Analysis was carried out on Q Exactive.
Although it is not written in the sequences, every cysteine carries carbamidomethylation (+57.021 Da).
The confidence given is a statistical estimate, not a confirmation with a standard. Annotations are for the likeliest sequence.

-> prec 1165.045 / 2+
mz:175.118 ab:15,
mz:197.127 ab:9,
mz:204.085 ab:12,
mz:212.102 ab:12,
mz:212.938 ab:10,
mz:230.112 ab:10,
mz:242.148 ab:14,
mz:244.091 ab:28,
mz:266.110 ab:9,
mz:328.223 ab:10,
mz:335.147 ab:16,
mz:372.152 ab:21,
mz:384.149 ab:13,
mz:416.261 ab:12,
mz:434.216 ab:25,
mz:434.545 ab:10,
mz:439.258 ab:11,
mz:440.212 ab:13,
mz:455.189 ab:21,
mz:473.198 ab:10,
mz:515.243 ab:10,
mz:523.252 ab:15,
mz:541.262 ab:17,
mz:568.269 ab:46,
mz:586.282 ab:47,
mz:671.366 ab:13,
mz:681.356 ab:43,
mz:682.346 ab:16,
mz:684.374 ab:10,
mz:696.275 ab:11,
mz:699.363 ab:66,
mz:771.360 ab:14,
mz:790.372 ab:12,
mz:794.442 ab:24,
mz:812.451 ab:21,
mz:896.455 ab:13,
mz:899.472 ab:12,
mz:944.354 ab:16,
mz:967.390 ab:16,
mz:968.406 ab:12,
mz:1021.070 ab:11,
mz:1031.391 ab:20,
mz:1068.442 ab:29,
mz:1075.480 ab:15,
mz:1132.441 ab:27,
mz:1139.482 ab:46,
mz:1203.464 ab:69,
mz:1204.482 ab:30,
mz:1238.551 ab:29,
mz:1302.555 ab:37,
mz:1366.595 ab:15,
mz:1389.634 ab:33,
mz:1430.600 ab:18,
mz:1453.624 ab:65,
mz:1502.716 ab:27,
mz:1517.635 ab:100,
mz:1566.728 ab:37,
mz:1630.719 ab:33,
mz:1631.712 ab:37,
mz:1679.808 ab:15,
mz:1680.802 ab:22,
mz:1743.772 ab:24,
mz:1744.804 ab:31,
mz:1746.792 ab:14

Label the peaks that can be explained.
y1	175.118
y2	335.147
y3	434.216
y5	696.275
y7	944.354
y8	1031.391
y9	1132.441
y10	1203.464
y11	1302.555
y12	1430.600
y13	1517.635
y14	1630.719
b3	244.091
b4	372.152
b5	473.198
b6	586.282
b7	699.363
b8	812.451
b9	899.472
y8-CH4SO	967.390
y9-CH4SO	1068.442
y10-CH4SO	1139.482
y11-CH4SO	1238.551
y12-CH4SO	1366.595
y13-CH4SO	1453.624
y14-CH4SO	1566.728
y15-CH4SO	1679.808
b5-H2O	455.189
b6-H2O	568.269
b7-H2O	681.356
b7-NH3	682.346
b8-H2O	794.442
a7	671.366
internal QT-H2O	212.102
internal QT	230.112
internal TLL	328.223
y8-CH4SO iso1	968.406
y10 iso1	1204.482
y14 iso1	1631.712
y15-CH4SO iso1	1680.802

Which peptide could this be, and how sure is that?
AGDQTLLISQVATSTM(ox)M(ox)DVCR, 99%